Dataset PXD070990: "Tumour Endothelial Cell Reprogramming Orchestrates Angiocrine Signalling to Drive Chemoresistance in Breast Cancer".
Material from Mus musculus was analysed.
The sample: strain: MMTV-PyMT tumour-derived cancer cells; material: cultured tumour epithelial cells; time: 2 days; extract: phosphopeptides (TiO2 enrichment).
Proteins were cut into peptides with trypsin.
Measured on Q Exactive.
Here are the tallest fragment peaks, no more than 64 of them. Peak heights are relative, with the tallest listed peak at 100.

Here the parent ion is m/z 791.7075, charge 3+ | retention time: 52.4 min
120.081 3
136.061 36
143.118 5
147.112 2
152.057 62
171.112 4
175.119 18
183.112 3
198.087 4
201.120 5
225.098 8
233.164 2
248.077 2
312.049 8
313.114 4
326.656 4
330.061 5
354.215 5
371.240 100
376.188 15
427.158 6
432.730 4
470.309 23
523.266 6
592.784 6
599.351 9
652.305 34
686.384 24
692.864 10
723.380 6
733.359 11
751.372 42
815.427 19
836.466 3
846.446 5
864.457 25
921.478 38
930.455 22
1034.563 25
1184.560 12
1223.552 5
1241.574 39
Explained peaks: 175.119 = y1 +R, 371.240 = y3 +PV, 470.309 = y4 +V, 599.351 = y5 +E, 686.384 = y6 +S, 815.427 = y7 +E, 930.455 = y8 +D, 225.098 = b2 +HS, 523.266 = b5 +LGQ, 652.305 = b6 +E, 326.656 = b6²⁺, 751.372 = b7 +V, 376.188 = b7²⁺, 864.457 = b8 +I, 432.730 = b8²⁺, 921.478 = b9 +G, 1034.563 = b10 +I, 354.215 = y3-NH3, 1184.560 = y11-H3PO4, 592.784 = y11-H3PO4²⁺, 1241.574 = y12-H3PO4, 733.359 = b7-H2O, 846.446 = b8-H2O, 723.380 = a7, 836.466 = a8, 143.118 = int. LG-CO, 171.112 = int. LG
Match: HSLGQEVIGIGGS[+79.9663]QDESEVPVR 99%
Explained intensity: 77%
Taxon: Mus musculus
Neutral mass: 2372.101 Da